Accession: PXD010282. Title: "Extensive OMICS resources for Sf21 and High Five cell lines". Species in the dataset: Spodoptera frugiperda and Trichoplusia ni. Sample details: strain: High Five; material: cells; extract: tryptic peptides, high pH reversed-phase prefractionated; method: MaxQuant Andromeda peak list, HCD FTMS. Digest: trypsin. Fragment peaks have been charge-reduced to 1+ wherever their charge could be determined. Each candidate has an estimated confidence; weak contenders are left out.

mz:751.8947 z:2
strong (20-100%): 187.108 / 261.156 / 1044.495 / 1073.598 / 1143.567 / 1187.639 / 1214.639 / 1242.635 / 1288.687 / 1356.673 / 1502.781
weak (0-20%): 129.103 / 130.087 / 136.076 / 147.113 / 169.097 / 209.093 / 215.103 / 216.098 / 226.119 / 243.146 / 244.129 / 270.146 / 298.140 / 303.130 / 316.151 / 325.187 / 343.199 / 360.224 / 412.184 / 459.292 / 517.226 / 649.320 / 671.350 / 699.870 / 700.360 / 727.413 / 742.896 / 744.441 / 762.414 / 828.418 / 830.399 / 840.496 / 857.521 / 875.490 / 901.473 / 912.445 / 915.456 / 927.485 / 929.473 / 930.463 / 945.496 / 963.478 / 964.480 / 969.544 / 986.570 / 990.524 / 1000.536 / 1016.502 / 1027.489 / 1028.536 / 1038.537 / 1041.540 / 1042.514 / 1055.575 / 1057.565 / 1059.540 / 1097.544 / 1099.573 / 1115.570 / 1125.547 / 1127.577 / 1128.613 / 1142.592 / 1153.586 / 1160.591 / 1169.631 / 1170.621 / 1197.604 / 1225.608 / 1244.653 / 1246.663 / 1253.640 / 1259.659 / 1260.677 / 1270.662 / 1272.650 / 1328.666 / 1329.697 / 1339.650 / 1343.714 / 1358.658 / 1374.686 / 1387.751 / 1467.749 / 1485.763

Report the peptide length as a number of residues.
The peptide is 13 residues long.

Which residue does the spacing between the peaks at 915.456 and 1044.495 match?
The step is 129.039; glutamate (E) has residue mass 129.043 and matches it.

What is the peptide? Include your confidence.
1. DVTNSELREVVNK, probability 99%

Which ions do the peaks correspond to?
129.103 [y1-H2O]; 130.087 [y1-NH3]; 147.113 [y1]; 187.108 [a2]; 215.103 [b2]; 216.098 [internal TN]; 243.146 [y2-H2O]; 244.129 [y2-NH3]; 261.156 [y2]; 298.140 [b3-H2O]; 303.130 [internal TNS]; 316.151 [b3]; 343.199 [y3-NH3]; 360.224 [y3]; 412.184 [b4-H2O]; 459.292 [y4]; 517.226 [b5]; 727.413 [y6-NH3]; 742.896 [precursor-H2O(2+)]; 744.441 [y6]; 840.496 [y7-NH3]; 857.521 [y7]; 915.456 [b8]; 969.544 [y8-NH3]; 986.570 [y8]; 1016.502 [a9]; 1044.495 [b9]; 1073.598 [y9]; 1115.570 [a10]; 1125.547 [b10-H2O]; 1143.567 [b10]; 1169.631 [y10-H2O]; 1170.621 [y10-NH3]; 1187.639 [y10]; 1214.639 [a11]; 1225.608 [b11-NH3]; 1242.635 [b11]; 1288.687 [y11]; 1339.650 [b12-NH3]; 1356.673 [b12]; 1387.751 [y12]; 1502.781 [precursor]

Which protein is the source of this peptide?
Small ribosomal subunit protein eS1 (Q95V35, Spodoptera frugiperda), residues 178 to 190.

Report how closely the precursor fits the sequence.
The mass error is +0.8 ppm, as the calculated m/z is 751.8941.